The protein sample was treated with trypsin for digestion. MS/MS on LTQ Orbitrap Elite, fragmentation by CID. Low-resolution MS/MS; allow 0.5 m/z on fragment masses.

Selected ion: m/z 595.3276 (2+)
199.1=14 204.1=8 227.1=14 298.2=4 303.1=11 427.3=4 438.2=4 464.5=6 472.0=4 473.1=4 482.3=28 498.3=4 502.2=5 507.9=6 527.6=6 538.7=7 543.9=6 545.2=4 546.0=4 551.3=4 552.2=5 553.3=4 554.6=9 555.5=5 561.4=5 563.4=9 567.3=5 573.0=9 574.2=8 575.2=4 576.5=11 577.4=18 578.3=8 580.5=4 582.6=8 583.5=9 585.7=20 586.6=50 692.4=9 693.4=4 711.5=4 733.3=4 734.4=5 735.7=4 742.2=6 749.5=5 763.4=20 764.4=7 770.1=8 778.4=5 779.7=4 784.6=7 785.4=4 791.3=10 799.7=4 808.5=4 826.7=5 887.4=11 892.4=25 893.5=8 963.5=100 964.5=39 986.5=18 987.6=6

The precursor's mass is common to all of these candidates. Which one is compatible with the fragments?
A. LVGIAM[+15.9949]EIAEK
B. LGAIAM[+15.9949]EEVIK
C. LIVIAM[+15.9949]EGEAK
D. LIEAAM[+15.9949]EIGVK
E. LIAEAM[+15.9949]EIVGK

The answer is E.

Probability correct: 0.99
Annotated peaks:
y2	204.1
y3	303.1
y6	692.4
y7	763.4
y8	892.4
y9	963.5
y9(2+)	482.3
b2	227.1
b3	298.2
b4	427.3
b5	498.3
b8	887.4
b9	986.5
a2	199.1
precursor-18(2+)	586.6
y6 M+1	693.4
y7 M+1	764.4
y8 M+1	893.5
y9 M+1	964.5
b9 M+1	987.6